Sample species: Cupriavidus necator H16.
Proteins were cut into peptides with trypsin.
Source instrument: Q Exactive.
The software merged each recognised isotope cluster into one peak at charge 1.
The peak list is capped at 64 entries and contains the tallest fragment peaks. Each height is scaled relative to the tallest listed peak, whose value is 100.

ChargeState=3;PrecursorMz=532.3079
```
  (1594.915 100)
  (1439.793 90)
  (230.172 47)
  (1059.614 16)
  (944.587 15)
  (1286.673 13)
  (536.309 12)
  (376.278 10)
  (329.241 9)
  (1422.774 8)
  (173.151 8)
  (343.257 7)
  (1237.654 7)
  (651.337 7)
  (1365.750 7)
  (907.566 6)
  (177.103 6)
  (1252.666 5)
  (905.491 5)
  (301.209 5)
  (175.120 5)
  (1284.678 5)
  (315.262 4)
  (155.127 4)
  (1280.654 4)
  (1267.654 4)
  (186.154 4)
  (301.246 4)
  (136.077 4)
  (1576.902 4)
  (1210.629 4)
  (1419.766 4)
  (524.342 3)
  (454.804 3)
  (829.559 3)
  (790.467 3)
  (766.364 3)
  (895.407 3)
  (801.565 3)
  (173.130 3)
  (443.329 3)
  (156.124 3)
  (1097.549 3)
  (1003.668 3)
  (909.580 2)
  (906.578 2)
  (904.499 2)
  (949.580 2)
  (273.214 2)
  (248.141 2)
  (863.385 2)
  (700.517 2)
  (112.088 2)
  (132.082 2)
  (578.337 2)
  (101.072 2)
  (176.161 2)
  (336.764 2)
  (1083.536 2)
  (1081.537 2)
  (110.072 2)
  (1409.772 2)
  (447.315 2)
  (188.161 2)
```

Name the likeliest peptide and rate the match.
(tmt)-LK(tmt)EDDC(cam)K(tmt) (confidence 0.99)

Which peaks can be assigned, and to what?
precursor at 1594.915, tag ion at 230.172, b_5 at 1059.614, b_4 at 944.587, y_2 at 536.309, y_1 at 376.278, b_1 at 343.257, y_3 at 651.337, y_6 at 1252.666, a_1 at 315.262, b_3 at 829.559, y_4 at 766.364, y_5 at 895.407, a_3 at 801.565, b_2 at 700.517

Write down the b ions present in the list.
b1, b2, b3, b4 and b5.

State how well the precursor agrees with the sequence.
The calculated m/z equals 532.3074; accordingly, the error equals +0.9 ppm.